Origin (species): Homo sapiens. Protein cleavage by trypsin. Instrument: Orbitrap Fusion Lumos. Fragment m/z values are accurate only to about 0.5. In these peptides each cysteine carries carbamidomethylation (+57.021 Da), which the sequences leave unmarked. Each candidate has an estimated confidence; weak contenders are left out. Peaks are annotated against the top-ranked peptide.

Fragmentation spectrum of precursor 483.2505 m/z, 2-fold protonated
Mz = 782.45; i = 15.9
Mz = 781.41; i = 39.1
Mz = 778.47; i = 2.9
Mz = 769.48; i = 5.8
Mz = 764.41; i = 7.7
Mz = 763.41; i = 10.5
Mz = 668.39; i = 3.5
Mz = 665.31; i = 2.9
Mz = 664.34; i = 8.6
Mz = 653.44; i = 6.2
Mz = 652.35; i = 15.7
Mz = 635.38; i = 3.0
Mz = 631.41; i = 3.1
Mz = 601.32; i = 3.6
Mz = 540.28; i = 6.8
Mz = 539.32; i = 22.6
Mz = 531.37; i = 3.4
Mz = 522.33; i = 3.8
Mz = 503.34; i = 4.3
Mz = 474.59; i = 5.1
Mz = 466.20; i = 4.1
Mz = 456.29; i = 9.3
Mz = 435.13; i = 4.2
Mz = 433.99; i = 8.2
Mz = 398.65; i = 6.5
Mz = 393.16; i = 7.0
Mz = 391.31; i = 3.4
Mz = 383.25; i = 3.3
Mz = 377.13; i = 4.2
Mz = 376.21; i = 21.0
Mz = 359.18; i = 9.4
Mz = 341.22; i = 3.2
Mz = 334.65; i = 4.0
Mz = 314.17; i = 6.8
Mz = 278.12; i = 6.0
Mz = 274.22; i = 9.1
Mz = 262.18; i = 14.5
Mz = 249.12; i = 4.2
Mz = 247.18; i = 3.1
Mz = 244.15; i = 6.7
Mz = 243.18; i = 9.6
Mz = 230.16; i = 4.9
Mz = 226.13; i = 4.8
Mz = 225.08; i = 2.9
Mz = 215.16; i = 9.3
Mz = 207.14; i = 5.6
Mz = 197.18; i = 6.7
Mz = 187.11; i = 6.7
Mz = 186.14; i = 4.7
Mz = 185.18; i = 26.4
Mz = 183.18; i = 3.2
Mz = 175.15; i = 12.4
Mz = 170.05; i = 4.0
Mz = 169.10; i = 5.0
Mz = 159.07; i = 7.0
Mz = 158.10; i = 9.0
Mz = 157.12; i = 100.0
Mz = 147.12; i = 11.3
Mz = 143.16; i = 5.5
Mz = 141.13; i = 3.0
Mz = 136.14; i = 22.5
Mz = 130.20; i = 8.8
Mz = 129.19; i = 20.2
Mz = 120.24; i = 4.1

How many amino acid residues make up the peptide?
8 amino acid residues.

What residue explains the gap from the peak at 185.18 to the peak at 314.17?
A gap of 128.99 fits glutamate (E), residue mass 129.04.

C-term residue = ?
K (lysine).

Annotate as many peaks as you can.
y1 147.12
y2 262.18
y3 376.21
y4 539.32
y5 652.35
y6 781.41
b2 185.18
b3 314.17
y1-H2O 129.19
y3-NH3 359.18
y4-NH3 522.33
y5-NH3 635.38
y6-H2O 763.41
a2 157.12
imm(Y) 136.14
y3 13C 377.13
y4 13C 540.28
y5 13C 653.44
y6 13C 782.45

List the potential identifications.
AIELYNDK
Match confidence: 99%

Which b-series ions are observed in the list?
b2 and b3.